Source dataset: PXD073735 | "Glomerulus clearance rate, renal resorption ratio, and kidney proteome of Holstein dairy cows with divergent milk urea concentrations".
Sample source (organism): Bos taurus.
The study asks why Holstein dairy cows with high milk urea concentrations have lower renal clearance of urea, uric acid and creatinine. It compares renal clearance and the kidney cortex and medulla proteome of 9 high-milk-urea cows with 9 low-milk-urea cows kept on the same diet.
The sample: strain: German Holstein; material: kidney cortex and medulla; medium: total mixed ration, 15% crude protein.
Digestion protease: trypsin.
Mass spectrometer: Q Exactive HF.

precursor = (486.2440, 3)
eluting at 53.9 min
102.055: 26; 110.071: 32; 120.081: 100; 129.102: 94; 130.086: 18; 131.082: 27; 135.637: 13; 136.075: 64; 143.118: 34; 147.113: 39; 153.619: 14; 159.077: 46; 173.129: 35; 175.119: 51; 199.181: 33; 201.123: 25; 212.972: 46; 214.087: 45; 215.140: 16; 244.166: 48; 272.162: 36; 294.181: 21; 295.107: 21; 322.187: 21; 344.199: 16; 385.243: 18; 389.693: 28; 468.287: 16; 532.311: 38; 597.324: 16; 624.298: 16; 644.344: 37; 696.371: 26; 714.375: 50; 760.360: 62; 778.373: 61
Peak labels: 147.113 y1, 624.298 y5, 778.373 y7, 389.693 y7 2+, 159.077 b2, 272.162 b3, 385.243 b4, 532.311 b5, 129.102 y1-H2O, 130.086 y1-NH3, 714.375 y7-CH4SO, 760.360 y7-H2O, 131.082 a2, 244.166 a3, 120.081 immonium F
Matches:
  TGIIFM[Oxidation]PGTTQM[Oxidation]K, probability 99%
PTMs: oxidation on M6 and oxidation on M12 | Formula: C63H105N15O20S2 | Monoisotopic mass: 1455.7102 Da | Error: -0.0 ppm | Intensity explained: 53% | Bond coverage: 7 of 12 | Organism: Bos taurus | Measured neutral mass: 1455.710 Da | Stretches of unproven order: T1-G2, P7-G8, T9-M12